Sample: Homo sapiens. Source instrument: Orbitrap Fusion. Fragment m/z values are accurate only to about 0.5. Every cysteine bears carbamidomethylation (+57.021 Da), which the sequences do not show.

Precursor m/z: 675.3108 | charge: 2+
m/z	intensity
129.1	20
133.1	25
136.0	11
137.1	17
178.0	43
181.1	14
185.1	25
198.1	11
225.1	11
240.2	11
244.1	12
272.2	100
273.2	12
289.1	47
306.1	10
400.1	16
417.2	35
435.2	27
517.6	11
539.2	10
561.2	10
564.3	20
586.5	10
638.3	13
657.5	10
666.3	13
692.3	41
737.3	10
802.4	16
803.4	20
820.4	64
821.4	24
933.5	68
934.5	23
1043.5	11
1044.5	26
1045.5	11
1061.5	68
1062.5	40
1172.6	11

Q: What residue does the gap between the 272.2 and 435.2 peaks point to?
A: The distance between the peaks is 163.0, which fits the residue mass of tyrosine (Y), 163.1.

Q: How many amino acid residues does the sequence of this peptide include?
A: The peptide is 10 residues long.

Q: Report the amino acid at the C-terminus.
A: Arginine, written R.

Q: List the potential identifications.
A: CQQLQQEYSR(+10.01) (prob. 99%)

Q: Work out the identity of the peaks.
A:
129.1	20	unknown
133.1	25	a1
136.0	11	Imm-Y
137.1	17	unknown
178.0	43	unknown
181.1	14	unknown
185.1	25	y1
198.1	11	unknown
225.1	11	unknown
240.2	11	unknown
244.1	12	unknown
272.2	100	y2
273.2	12	unknown
289.1	47	b2
306.1	10	unknown
400.1	16	b3-NH3
417.2	35	b3
435.2	27	y3
517.6	11	unknown
539.2	10	unknown
561.2	10	unknown
564.3	20	y4
586.5	10	y9-H2O++
638.3	13	unknown
657.5	10	unknown
666.3	13	precursor-H2O++
692.3	41	y5
737.3	10	unknown
802.4	16	y6-H2O
803.4	20	y6-NH3
820.4	64	y6
821.4	24	y6 iso1
933.5	68	y7
934.5	23	y7 iso1
1043.5	11	y8-H2O
1044.5	26	y8-NH3
1045.5	11	y8-NH3 iso1
1061.5	68	y8
1062.5	40	y8 iso1
1172.6	11	y9-NH3

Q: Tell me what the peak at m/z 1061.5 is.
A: What appears at m/z 1061.5 is y8, namely the last 8 residues (QLQQEYSR), charge 1+.